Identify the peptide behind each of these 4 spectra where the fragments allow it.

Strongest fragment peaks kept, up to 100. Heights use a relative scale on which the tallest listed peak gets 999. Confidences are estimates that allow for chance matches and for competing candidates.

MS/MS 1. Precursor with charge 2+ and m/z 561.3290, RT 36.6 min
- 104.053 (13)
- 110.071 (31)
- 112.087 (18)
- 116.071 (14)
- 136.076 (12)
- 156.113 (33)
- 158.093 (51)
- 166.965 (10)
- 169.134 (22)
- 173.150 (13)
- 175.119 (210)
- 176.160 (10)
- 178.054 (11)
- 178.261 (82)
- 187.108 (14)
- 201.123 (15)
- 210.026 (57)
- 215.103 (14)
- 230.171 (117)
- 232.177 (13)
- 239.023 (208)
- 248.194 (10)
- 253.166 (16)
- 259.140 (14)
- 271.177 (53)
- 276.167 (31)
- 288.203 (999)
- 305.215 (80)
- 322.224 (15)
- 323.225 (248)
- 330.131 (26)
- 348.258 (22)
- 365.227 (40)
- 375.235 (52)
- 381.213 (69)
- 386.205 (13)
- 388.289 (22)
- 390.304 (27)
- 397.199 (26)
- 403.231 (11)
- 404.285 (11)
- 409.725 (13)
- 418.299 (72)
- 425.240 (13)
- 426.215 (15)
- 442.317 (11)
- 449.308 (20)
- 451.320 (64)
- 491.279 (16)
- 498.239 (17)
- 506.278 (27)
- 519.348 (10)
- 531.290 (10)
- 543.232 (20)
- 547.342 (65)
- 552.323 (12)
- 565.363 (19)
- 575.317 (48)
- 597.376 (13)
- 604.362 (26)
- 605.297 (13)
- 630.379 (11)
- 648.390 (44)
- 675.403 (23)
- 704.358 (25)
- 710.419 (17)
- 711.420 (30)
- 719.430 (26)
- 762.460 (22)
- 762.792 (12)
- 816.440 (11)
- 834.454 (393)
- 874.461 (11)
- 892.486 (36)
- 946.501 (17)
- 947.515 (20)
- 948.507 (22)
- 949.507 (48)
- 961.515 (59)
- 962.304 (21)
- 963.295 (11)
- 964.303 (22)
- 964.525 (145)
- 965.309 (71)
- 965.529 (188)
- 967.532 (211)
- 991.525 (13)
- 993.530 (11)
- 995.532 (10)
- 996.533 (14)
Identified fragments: 175.119 [y1], 288.203 [y2], 403.231 [y3], 575.317 [y5], 704.358 [y6], 418.299 [b1], 547.342 [b2], 648.390 [b3], 719.430 [b4], 834.454 [b5], 158.093 [y1-NH3], 271.177 [y2-NH3], 386.205 [y3-NH3], 630.379 [b3-H2O], 816.440 [b5-H2O], 390.304 [a1], 519.348 [a2], 552.323 [prec-H2O^2+], 112.087 [Imm-R-NH3], 305.215 [tag ion]
Candidates, best first:
* (tmtpro)-LETADLR 99%
Molecular formula: C42[13C]7H85N11[15N]2O16
Precursor error: +1.9 ppm
Share of listed intensity explained: 45%
Taxon: Mus musculus
Residues the ladder does not order: none

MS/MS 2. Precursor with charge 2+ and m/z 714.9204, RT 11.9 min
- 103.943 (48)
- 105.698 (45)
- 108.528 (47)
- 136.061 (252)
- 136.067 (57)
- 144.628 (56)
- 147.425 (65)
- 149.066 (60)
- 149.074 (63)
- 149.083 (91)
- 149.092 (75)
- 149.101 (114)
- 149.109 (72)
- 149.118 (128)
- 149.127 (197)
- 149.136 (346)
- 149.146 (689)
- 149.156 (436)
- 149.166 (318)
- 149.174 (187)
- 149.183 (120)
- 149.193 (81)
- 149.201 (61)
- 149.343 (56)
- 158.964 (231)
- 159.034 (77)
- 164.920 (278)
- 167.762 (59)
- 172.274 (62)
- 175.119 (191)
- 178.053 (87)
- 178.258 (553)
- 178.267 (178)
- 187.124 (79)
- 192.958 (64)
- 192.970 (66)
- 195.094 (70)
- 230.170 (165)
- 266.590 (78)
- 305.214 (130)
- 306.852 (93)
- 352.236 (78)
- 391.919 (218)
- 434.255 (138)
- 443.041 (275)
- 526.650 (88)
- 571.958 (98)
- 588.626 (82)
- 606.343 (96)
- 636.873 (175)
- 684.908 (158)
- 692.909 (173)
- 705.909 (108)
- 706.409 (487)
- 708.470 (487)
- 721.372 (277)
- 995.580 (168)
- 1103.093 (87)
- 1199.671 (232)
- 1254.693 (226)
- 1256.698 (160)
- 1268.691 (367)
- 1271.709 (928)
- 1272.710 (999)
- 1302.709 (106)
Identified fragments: 175.119 [y1], 708.470 [y3], 995.580 [y6], 434.255 [b1], 606.343 [b3], 721.372 [b4], 1254.693 [b6], 705.909 [prec-H2O^2+], 706.409 [prec-NH3^2+], 305.214 [tag ion]
Candidates, best first:
* (tmtpro)-EATDK(tmtpro)TR 65%

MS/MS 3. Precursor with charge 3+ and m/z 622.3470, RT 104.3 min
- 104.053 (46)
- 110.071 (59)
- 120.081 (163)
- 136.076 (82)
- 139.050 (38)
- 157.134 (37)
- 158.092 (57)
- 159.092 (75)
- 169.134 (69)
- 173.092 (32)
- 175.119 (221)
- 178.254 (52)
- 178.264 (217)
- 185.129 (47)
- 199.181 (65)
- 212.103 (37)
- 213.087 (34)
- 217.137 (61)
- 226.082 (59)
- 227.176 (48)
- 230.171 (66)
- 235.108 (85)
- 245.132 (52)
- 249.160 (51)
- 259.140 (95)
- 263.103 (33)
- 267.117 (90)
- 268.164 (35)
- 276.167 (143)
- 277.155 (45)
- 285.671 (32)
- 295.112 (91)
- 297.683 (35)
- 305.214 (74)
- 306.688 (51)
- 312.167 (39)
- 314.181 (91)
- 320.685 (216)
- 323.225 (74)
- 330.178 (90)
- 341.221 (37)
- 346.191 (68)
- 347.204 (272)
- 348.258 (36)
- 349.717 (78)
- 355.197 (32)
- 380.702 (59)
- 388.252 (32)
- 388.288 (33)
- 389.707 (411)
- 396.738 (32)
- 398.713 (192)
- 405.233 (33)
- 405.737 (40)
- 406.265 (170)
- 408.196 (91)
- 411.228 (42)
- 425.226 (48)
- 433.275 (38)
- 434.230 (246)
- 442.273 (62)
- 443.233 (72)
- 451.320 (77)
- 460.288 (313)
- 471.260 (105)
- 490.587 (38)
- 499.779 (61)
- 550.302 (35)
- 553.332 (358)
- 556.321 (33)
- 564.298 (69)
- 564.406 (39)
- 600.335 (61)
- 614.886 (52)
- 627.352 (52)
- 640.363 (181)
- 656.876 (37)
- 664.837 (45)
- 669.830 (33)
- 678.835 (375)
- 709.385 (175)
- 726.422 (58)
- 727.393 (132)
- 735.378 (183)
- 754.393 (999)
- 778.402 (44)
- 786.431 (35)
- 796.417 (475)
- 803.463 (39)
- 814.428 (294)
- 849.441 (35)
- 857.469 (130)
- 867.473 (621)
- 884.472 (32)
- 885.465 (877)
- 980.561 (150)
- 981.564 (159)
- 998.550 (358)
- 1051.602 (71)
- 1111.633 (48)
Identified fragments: 175.119 [y1], 276.167 [y2], 347.204 [y3], 460.288 [y4], 754.393 [y6], 867.473 [y7], 980.561 [y8], 1051.602 [y9], 406.265 [b1], 553.332 [b2], 640.363 [b3], 727.393 [b4], 814.428 [b5], 885.465 [b6], 998.550 [b7], 1111.633 [b8], 158.092 [y1-NH3], 259.140 [y2-NH3], 330.178 [y3-NH3], 442.273 [y4-H2O], 709.385 [b4-H2O], 796.417 [b5-H2O], 786.431 [a5], 857.469 [a6], 157.134 [internal AL-CO], 173.092 [internal AT], 185.129 [internal AL], 199.181 [internal LL-CO], 217.137 [internal LM-CO], 227.176 [internal LL], 235.108 [internal FS], 245.132 [internal LM], 249.160 [internal YL-CO], 267.117 [internal MY-CO], 277.155 [internal YL], 295.112 [internal MY], 408.196 [internal LMY], 104.053 [Imm-M], 120.081 [Imm-F], 136.076 [Imm-Y], 305.214 [tag ion], 981.564 [y8 13C]
Candidates, best first:
* (tmtpro)-TFSSSALLMYLATR 99%
Molecular formula: C78[13C]7H138N18[15N]2O24S
Precursor error: +5.5 ppm
Share of listed intensity explained: 64%
Taxon: Mus musculus
Residues the ladder does not order: M9-Y10

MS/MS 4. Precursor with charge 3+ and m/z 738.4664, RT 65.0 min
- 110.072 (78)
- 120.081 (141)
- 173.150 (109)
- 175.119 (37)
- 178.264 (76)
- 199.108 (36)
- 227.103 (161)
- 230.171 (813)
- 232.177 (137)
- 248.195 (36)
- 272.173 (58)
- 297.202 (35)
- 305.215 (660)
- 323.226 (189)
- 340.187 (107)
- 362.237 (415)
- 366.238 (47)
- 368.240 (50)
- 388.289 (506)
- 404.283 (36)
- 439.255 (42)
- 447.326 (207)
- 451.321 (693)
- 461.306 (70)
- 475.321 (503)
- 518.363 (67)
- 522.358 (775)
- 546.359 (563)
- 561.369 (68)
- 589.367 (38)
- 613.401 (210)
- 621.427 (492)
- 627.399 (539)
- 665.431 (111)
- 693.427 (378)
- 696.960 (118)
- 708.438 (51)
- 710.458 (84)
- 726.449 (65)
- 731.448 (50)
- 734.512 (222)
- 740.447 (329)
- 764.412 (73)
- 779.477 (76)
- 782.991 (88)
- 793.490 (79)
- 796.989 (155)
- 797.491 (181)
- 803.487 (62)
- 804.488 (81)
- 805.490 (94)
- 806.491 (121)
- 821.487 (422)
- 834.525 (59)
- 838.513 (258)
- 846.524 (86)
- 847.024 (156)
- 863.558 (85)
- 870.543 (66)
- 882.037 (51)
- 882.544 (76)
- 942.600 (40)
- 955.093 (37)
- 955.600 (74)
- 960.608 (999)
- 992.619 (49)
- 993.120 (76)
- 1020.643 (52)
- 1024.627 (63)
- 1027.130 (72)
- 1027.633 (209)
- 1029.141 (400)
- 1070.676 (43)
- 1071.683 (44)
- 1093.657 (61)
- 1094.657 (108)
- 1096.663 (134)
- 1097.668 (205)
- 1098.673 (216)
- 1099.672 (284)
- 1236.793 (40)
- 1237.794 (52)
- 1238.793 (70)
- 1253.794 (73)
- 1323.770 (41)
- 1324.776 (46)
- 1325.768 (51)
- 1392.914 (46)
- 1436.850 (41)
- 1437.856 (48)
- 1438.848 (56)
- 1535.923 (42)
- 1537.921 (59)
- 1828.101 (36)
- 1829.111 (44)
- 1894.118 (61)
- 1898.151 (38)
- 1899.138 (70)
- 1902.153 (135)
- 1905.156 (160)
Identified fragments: 451.321 [y1], 522.358 [y2], 621.427 [y3], 734.512 [y4], 863.558 [y5], 960.608 [y6], 1392.914 [y7], 696.960 [y7^2+], 834.525 [y9^2+], 362.237 [b1], 475.321 [b2], 546.359 [b3], 693.427 [b4], 821.487 [b5], 1253.794 [b6], 627.399 [b6^2+], 740.447 [b8^2+], 796.989 [b9^2+], 846.524 [b10^2+], 882.037 [b11^2+], 942.600 [y6-H2O], 731.448 [b8-H2O^2+], 447.326 [a2], 518.363 [a3], 665.431 [a4], 793.490 [a5], 199.108 [internal PE-CO], 227.103 [internal PE], 340.187 [internal PEI], 439.255 [internal PEIV], 561.369 [internal QK(tmtpro)], 708.438 [internal FQK(tmtpro)], 779.477 [internal AFQK(tmtpro)], 805.490 [internal FQK(tmtpro)P], 120.081 [Imm-F], 305.215 [tag ion], 797.491 [b9^2+ 13C], 847.024 [b10^2+ 13C], 882.544 [b11^2+ 13C]
Candidates, best first:
* (tmtpro)-GIAFQK(tmtpro)PEIVAK(tmtpro) 99%
Molecular formula: C85[13C]21H176N18[15N]6O25
Precursor error: +0.4 ppm
Share of listed intensity explained: 59%
Taxon: Mus musculus
Residues the ladder does not order: none

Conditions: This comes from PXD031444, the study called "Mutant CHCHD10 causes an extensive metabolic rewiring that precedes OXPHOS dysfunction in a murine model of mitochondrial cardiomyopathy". The sample under study is from Mus musculus. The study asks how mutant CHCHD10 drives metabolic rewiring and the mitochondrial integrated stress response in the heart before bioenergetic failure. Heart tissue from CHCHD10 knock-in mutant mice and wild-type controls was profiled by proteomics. Cleaved with trypsin. The instrument was Orbitrap Fusion Lumos, and the fragmentation method was HCD.